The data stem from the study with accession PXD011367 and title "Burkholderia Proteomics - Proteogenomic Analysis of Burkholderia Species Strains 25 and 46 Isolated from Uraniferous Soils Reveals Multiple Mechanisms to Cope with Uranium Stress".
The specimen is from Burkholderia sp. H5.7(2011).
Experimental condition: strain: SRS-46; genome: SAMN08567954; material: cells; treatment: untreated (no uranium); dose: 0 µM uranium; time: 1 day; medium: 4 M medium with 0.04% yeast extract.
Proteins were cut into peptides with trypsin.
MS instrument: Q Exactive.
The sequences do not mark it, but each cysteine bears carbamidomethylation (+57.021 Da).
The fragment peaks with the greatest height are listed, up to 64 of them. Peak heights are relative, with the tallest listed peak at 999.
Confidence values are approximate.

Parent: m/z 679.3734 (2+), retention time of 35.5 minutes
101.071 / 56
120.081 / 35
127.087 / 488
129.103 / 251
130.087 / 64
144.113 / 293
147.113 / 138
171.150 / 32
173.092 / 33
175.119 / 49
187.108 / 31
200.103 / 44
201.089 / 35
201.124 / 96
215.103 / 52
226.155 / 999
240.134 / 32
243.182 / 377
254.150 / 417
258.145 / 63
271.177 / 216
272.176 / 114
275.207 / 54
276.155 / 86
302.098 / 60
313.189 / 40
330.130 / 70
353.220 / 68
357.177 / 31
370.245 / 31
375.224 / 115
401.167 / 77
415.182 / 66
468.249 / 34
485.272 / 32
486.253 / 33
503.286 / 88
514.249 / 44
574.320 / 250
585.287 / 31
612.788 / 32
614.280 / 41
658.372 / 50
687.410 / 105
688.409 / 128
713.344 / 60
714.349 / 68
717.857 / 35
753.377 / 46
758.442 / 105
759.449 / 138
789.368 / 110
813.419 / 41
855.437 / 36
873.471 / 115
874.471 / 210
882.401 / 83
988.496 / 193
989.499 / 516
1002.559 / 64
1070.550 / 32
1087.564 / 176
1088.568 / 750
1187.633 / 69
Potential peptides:
  K[+43.0058]VVDDAIAQVEK: highly likely
Molecular formula: C58H100N16O21; Calculated mass: 1356.7249 Da; Error: +5.4 ppm; Intensity explained: 44%; Bond coverage: 10 of 11
Fragment matches: {"254.150": "b2-NH3", "243.182": "a2", "144.113": "a1", "129.103": "y1-H2O", "574.320": "y5", "271.177": "b2", "988.496": "y9", "1087.564": "y10", "147.113": "y1", "873.471": "y8", "375.224": "y3", "758.442": "y7", "687.410": "y6", "503.286": "y4", "276.155": "y2", "401.167": "internal-VDDA", "330.130": "internal-VDD", "353.220": "b3-NH3", "415.182": "internal-DDAI", "130.087": "y1-NH3", "258.145": "y2-H2O", "302.098": "internal-DDA", "101.071": "imm Q", "313.189": "internal-IAQ", "468.249": "b4-NH3", "486.253": "y4-NH3", "485.272": "b4", "357.177": "internal-QVE", "370.245": "b3"}